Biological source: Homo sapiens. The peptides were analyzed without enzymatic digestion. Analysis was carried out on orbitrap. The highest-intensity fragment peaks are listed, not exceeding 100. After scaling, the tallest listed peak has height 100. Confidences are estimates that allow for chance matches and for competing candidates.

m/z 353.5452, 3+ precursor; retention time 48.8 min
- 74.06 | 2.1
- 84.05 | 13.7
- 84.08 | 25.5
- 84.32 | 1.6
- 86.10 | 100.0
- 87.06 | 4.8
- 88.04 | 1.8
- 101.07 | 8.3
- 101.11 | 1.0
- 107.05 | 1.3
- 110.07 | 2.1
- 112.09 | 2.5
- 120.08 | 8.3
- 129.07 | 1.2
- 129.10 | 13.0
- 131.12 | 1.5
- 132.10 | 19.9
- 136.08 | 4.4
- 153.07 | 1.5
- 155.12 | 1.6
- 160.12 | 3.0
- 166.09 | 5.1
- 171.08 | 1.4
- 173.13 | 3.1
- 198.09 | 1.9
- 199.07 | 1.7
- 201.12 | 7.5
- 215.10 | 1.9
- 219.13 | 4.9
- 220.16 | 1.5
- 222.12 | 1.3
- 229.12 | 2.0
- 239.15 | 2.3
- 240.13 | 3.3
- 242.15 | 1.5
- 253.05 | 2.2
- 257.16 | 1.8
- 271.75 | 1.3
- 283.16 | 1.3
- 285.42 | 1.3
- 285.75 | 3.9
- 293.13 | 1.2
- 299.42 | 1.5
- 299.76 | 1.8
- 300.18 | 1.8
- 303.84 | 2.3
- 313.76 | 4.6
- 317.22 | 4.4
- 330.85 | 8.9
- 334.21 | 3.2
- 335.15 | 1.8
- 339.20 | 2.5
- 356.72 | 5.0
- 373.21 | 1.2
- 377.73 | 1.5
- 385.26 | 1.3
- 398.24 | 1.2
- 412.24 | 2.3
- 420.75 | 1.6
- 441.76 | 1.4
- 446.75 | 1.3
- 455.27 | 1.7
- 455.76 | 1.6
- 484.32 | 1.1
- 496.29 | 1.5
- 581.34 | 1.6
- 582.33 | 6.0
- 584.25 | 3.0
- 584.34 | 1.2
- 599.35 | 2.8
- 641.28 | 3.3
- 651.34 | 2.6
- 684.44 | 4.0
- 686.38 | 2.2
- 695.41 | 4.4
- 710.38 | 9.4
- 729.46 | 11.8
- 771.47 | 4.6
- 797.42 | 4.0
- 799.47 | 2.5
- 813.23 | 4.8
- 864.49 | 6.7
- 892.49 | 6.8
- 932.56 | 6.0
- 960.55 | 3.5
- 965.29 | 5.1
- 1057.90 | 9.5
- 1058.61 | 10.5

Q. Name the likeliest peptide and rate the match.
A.
* KQKVDLQSL 99%

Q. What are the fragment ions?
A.
mz,ion
132.10,y1 +L
219.13,y2 +S
257.16,b2 +KQ
385.26,b3 +K
484.32,b4 +V
599.35,b5 +D
300.18,b5++
356.72,b6++ +L
420.75,b7++ +Q
201.12,y2-H2O
239.15,b2-H2O
240.13,b2-NH3
120.08,b2-H2O++
581.34,b5-H2O
582.33,b5-NH3
695.41,b6-NH3
412.24,b7-NH3++
455.27,b8-H2O++
455.76,b8-NH3++
101.11,a1
1058.61,parent
215.10,internal VD
229.12,internal DL
242.15,internal LQ
84.05,imm(Q-NH3)
84.08,imm(K-NH3)
86.10,imm(L/I)
88.04,imm(D)
101.07,imm(Q)

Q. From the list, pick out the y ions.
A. y1 and y2.

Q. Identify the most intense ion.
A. The ion at m/z 86.10 is imm(L/I), corresponding to the immonium ion of leucine or isoleucine.

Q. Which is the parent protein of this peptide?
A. Protein dpy-30 homolog (DPY30, Q9C005), residues 43 to 51.